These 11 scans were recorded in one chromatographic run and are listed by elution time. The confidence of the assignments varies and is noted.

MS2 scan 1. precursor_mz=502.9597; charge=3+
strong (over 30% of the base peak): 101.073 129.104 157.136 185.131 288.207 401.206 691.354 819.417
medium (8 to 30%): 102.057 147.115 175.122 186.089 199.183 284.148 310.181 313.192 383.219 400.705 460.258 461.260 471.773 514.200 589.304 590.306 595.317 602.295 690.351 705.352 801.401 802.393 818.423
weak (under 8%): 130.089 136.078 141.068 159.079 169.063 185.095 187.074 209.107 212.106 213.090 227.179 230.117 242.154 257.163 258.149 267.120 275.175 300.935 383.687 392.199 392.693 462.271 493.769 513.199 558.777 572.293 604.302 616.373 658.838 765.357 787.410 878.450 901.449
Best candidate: LKAHNPTQLVEQK selected as M+1
ID confidence: 45%
Close rivals: other (55%)
What each peak is:
- 130.089: y1-NH3
- 147.115: y1
- 257.163: y2-H2O
- 258.149: y2-NH3
- 275.175: y2
- 471.773: y8^2
- 493.769: b9-NH3^2
- 616.373: y5

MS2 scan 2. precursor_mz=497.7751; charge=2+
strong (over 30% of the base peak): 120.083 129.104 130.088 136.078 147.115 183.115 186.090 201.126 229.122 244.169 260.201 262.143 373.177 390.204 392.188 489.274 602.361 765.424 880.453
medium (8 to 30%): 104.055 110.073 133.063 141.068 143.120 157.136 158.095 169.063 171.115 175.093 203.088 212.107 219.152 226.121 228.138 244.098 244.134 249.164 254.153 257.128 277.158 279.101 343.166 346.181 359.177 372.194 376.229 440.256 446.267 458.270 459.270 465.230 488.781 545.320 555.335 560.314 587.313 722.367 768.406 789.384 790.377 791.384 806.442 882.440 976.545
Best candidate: IDYIVQDK selected as M+1
ID confidence: 99%
What each peak is:
- 129.104: y1-H2O
- 130.088: y1-NH3
- 136.078: immonium Y
- 147.115: y1
- 201.126: a2
- 228.138: VQ internal
- 229.122: b2
- 244.098: QD internal
- 244.134: y2-H2O
- 249.164: YI-CO internal
- 262.143: y2
- 277.158: YI internal
- 279.101: DY internal
- 343.166: VQD internal
- 372.194: y3-H2O
- 373.177: y3-NH3
- 376.229: YIV internal
- 390.204: y3
- 392.188: b3
- 489.274: y4
- 602.361: y5
- 765.424: y6
- 880.453: y7

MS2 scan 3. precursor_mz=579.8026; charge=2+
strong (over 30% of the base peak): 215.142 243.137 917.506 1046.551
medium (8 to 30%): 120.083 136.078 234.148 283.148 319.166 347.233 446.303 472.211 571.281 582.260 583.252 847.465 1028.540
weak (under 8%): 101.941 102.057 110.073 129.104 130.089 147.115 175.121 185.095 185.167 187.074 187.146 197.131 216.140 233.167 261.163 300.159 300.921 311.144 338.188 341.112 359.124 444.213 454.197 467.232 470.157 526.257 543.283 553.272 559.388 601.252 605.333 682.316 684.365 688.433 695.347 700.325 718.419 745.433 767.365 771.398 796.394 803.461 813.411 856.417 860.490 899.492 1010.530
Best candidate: FYELNSGSIK selected as M+1
ID confidence: 85%
Close rivals: other (15%)
What each peak is:
- 102.057: immonium E
- 120.083: immonium F
- 129.104: y1-H2O
- 130.089: y1-NH3
- 136.078: immonium Y
- 147.115: y1
- 283.148: a2
- 311.144: b2
- 347.233: y3
- 553.272: b4
- 605.333: y6
- 718.419: y7
- 847.465: y8
- 1010.530: y9

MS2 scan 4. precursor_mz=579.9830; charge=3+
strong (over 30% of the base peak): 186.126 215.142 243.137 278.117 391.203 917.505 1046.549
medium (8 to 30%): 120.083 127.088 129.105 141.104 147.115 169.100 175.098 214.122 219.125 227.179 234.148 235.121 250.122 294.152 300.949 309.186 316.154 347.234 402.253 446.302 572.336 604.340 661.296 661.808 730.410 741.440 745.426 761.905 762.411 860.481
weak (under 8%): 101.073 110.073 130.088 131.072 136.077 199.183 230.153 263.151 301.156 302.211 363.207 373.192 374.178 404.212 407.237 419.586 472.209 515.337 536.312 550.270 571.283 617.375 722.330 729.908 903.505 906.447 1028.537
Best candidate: NVSDLPHINEPIIM[Oxidation]K selected as M+2
ID confidence: 90%
What each peak is:
- 110.073: immonium H
- 129.105: y1-H2O
- 130.088: y1-NH3
- 147.115: y1
- 186.126: a2
- 214.122: b2
- 230.153: y2-CH4SO
- 294.152: y2
- 301.156: b3
- 309.186: y5^2
- 373.192: b7-H2O^2
- 407.237: y3
- 572.336: y10-CH4SO^2
- 604.340: y10^2
- 617.375: y5
- 729.908: y13-CH4SO^2
- 730.410: y13-CH4SO^2+i
- 761.905: y13^2
- 762.411: y13^2+i
- 860.481: y7

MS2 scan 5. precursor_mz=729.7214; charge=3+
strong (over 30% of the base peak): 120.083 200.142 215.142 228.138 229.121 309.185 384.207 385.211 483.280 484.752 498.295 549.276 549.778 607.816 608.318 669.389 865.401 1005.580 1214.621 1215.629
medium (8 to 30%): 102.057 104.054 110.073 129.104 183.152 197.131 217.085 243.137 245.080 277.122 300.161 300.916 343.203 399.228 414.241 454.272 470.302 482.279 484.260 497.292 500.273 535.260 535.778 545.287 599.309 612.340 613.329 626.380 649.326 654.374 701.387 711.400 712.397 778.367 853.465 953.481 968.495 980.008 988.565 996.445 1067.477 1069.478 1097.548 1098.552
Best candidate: NILVLHTGGTIAMSEDQTTGK selected as M+1
ID confidence: 90%
What each peak is:
- 102.057: immonium E
- 104.054: immonium M
- 110.073: immonium H
- 129.104: y1-H2O
- 200.142: a2
- 228.138: b2
- 649.326: y6
- 778.367: y7
- 865.401: y8
- 980.008: y19^2
- 988.565: b10-H2O
- 996.445: y9
- 1067.477: y10

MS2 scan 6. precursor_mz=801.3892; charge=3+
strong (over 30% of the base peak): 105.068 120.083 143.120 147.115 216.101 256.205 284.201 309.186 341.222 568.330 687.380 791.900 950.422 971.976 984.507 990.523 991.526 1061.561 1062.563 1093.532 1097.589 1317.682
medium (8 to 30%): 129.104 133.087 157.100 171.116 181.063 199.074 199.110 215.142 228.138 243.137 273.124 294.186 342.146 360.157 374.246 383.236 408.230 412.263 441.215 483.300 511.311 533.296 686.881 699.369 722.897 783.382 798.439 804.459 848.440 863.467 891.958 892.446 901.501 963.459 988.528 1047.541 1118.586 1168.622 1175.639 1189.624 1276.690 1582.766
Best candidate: SQGSVC[Carbamidomethyl]SIGNNEAIGEVMGHNLK selected as M+1
ID confidence: 99%
What each peak is:
- 129.104: y1-H2O
- 147.115: y1
- 199.074: b2-NH3
- 216.101: b2
- 273.124: b3
- 342.146: b4-H2O
- 360.157: b4
- 374.246: y3
- 441.215: b5-H2O
- 511.311: y4
- 568.330: y5
- 699.369: y6
- 783.382: y15-NH3^2
- 791.900: y15^2
- 798.439: y7
- 848.440: y16^2
- 891.958: y17^2
- 963.459: y18-NH3^2
- 971.976: y18^2
- 984.507: y9
- 1093.532: y21^2
- 1097.589: y10
- 1168.622: y11
- 1582.766: y15

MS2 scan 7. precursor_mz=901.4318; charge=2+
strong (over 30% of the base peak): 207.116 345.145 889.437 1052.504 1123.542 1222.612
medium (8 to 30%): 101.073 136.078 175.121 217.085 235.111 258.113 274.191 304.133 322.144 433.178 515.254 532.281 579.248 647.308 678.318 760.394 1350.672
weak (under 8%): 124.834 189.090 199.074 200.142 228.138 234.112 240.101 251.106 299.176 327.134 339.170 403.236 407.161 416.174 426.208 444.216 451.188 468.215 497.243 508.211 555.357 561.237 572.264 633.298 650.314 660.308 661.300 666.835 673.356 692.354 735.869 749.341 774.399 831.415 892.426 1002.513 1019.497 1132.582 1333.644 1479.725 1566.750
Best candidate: AYSEQVAYEIDEEVR selected as M+1
ID confidence: 99%
What each peak is:
- 101.073: immonium Q
- 136.078: immonium Y
- 175.121: y1
- 189.090: SE-CO internal
- 199.074: SE-H2O internal
- 200.142: QV-CO internal
- 207.116: a2
- 217.085: SE internal
- 228.138: QV internal
- 235.111: b2
- 240.101: EQ-H2O internal
- 251.106: YS internal
- 258.113: EQ internal
- 274.191: y2
- 299.176: QVA internal
- 304.133: b3-H2O
- 322.144: b3
- 327.134: SEQ-H2O internal
- 345.145: SEQ internal
- 403.236: y3
- 433.178: b4-H2O
- 444.216: SEQV internal
- 451.188: b4
- 508.211: YSEQ internal
- 515.254: y4-NH3
- 532.281: y4
- 561.237: b5-H2O
- 579.248: b5
- 647.308: y5
- 660.308: b6-H2O
- 666.835: y11-H2O^2
- 678.318: b6
- 760.394: y6
- 889.437: y7
- 1052.504: y8
- 1123.542: y9
- 1222.612: y10
- 1333.644: y11-NH3
- 1350.672: y11
- 1479.725: y12
- 1566.750: y13

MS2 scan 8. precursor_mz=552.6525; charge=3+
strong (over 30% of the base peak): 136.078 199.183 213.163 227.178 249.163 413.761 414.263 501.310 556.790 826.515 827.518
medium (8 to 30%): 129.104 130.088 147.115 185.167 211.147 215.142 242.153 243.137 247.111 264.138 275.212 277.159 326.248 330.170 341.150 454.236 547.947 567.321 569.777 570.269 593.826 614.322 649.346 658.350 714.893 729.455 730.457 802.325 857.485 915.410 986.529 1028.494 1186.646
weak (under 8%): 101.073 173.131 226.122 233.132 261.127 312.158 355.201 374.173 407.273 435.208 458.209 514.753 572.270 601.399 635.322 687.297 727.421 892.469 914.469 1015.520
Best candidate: LIIESLEDQLPEKK selected as M+1
ID confidence: 99%
What each peak is:
- 101.073: immonium Q
- 129.104: y1-H2O
- 130.088: y1-NH3
- 147.115: y1
- 199.183: a2
- 227.178: b2
- 242.153: y4-H2O^2
- 275.212: y2
- 312.158: IES-H2O internal
- 330.170: IES internal
- 355.201: PEK internal
- 454.236: DQLP internal
- 501.310: y4
- 593.826: y10^2
- 649.346: y11-H2O^2
- 658.350: y11^2
- 714.893: y12^2
- 857.485: y7
- 986.529: y8
- 1186.646: y10

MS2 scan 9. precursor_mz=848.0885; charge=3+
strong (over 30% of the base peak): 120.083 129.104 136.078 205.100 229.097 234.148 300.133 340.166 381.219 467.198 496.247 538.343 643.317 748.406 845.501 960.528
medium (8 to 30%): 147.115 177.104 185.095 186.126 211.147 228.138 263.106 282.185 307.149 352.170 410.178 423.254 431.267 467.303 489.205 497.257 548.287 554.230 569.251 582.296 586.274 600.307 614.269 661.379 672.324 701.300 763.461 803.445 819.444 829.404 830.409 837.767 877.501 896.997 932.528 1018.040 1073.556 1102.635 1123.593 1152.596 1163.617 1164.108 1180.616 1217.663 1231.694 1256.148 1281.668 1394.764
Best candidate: EDGGKLPEFDATTGYDPAFVAAAAK selected as M+1
ID confidence: 90%
What each peak is:
- 120.083: immonium F
- 129.104: y1-H2O
- 136.078: immonium Y
- 147.115: y1
- 423.254: y9^2
- 431.267: y5
- 489.205: PEFD internal
- 582.296: b6-H2O
- 600.307: b6
- 672.324: b13-H2O^2
- 845.501: y9
- 960.528: y10
- 1123.593: y11
- 1180.616: y12
- 1281.668: y13

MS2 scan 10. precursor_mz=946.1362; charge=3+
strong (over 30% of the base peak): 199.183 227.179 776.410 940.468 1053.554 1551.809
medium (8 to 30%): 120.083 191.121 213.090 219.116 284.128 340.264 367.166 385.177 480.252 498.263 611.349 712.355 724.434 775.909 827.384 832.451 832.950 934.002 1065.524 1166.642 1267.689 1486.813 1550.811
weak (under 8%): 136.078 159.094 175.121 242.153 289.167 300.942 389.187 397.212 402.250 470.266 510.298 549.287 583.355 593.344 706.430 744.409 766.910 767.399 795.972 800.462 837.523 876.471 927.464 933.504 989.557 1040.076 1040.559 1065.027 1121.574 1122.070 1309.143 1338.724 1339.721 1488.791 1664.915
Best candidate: AFSTWIIETWDKDSN[Deamidated]LVNQEFYK selected as M+1
ID confidence: 55%
Close rivals: other (45%)
What each peak is:
- 120.083: immonium F
- 136.078: immonium Y
- 159.094: immonium W
- 191.121: a2
- 219.116: b2
- 389.187: b4-H2O
- 927.464: y7
- 1040.559: y8
- 1065.524: y17^2
- 1122.070: y18^2
- 1309.143: y21^2

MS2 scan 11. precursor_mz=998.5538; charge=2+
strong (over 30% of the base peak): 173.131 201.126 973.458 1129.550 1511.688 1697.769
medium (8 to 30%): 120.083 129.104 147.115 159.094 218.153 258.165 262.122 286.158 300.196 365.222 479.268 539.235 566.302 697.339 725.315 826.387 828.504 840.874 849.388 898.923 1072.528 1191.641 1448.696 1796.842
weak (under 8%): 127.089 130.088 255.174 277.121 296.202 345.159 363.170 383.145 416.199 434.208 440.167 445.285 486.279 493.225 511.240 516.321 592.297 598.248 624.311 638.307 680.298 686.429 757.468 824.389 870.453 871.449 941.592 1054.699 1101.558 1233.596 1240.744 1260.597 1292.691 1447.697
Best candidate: VTLFELTPAEIDAYIATK selected as M+1
ID confidence: 30%
Close rivals: other (70%)
What each peak is:
- 120.083: immonium F
- 130.088: y1-NH3
- 147.115: y1
- 173.131: a2
- 201.126: b2
- 296.202: b3-H2O
- 1191.641: y11
- 1292.691: y12

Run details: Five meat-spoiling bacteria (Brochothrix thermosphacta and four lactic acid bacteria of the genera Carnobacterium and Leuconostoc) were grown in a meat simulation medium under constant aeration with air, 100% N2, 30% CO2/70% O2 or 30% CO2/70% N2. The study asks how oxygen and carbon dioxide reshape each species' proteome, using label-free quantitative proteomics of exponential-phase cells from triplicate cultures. Proteins were digested with trypsin. Acquisition: HCD on Q Exactive HF-X.